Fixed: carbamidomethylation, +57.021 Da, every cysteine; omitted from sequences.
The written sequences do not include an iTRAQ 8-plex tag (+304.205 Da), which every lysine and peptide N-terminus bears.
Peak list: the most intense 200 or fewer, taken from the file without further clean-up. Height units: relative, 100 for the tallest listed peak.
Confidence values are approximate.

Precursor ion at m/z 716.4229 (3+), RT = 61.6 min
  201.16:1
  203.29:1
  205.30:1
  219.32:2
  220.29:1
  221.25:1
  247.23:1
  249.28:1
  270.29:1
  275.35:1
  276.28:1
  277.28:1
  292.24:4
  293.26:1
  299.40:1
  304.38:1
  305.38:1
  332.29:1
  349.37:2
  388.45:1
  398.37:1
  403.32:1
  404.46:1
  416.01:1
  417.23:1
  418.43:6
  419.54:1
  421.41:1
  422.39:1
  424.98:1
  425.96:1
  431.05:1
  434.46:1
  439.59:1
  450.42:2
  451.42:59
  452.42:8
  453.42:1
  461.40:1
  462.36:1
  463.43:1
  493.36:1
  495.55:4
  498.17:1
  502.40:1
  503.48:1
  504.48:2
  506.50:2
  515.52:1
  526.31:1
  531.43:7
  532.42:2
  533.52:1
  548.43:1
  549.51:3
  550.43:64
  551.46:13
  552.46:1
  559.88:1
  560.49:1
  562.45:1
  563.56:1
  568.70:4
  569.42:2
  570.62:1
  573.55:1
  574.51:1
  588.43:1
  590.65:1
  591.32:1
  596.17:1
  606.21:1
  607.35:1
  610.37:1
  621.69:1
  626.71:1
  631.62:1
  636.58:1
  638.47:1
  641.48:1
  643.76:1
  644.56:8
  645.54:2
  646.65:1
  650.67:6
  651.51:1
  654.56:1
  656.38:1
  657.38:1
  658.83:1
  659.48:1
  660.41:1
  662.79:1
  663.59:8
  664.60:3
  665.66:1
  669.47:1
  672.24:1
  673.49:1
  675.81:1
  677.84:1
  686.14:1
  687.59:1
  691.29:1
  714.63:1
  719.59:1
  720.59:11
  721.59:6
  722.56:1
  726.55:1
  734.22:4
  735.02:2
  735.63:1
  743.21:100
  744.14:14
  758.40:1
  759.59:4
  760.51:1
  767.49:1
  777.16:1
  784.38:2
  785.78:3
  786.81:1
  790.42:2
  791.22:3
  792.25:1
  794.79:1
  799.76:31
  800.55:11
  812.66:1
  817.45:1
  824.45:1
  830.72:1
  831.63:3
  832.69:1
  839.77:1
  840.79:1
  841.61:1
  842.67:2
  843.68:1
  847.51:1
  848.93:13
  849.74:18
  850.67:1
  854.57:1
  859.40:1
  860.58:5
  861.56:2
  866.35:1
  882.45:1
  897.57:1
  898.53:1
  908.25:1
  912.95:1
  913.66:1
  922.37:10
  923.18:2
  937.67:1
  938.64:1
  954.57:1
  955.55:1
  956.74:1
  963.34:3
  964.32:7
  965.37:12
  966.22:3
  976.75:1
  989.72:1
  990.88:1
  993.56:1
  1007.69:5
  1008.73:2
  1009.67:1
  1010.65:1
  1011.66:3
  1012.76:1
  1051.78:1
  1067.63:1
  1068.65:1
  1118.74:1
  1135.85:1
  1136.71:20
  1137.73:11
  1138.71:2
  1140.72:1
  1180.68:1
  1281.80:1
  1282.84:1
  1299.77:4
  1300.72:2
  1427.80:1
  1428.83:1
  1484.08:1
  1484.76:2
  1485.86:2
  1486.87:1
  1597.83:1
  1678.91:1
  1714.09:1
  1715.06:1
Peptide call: LLLDTFEYQGLVK
Probability correct: 0.99
Modifications: only the fixed ones; Elemental formula: C87[13C]14H163N21[15N]2O27; Calculated monoisotopic mass: 2146.2499 Da; Explained intensity: 66%; Source protein: Centromere protein V (Cenpv, D4A9A3); Location: 110-122; Precursor neutral mass: 2146.247 Da
Annotated peaks: y1 451.42, y2 550.43, y3 663.59, y4 720.59, y6 1011.66, b1 418.43, b2 531.43, b3 644.56, b4 759.59, b5 860.58, b6 1007.69, b7 1136.71, b8 1299.77, b8++ 650.67, b10 1484.76, b10++ 743.21, b11++ 799.76, b12++ 848.93, y5-NH3 831.63, b6-H2O++ 495.55, b10-H2O++ 734.22, b1 isotope 419.54, y1 isotope 452.42, y2 isotope 551.46, b3 isotope 645.54, y3 isotope 664.60, y4 isotope 721.59, b4 isotope 760.51, y5-NH3 isotope 832.69, b5 isotope 861.56, b6 isotope 1008.73, y6 isotope 1012.76, b7 isotope 1137.73, b8 isotope 1300.72

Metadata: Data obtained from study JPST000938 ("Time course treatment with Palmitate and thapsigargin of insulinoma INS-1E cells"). Taxon: Rattus rattus. Sample conditions: material: INS-1E insulinoma cells; strain: INS-1E. The digest was prepared with trypsin. MS instrument: LTQ Orbitrap Velos | fragmentation: CID. Fragments were measured at unit resolution, so match them within 0.5 m/z.